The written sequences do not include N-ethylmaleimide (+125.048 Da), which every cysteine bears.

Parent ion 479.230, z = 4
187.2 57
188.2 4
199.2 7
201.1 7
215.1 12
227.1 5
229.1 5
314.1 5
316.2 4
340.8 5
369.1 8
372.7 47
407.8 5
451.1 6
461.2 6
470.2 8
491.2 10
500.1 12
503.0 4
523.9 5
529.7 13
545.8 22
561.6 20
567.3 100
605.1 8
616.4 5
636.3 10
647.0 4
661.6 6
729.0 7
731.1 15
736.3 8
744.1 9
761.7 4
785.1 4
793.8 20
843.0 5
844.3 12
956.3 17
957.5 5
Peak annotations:
369.1	y3 +GHR
500.1	y4 +M
647.0	y5 +M[Oxidation]
744.1	y6 +P
372.7	y6 2+
503.0	y8 2+ +FN
636.3	y10 2+ +HE
736.3	y12 2+ +SL
491.2	y12 3+
793.8	y13 2+ +D
529.7	y13 3+
215.1	b2 +TI
187.2	a2
567.3	y14 3+ or y9 2+
Peptide call: TIIDSLHEFNPM[Oxidation]MGHR
Certainty: fair, 80%
Lower-ranked matches: TIIDSLHEFNPMM[Oxidation]GHR (speculative, 20%)
These differ only in where the modification sits.
Neutral mass: 1912.891 Da

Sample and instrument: The digestion used trypsin. Measured on Orbitrap Fusion Lumos (HCD). MS2 resolution: low (0.5 m/z tolerance).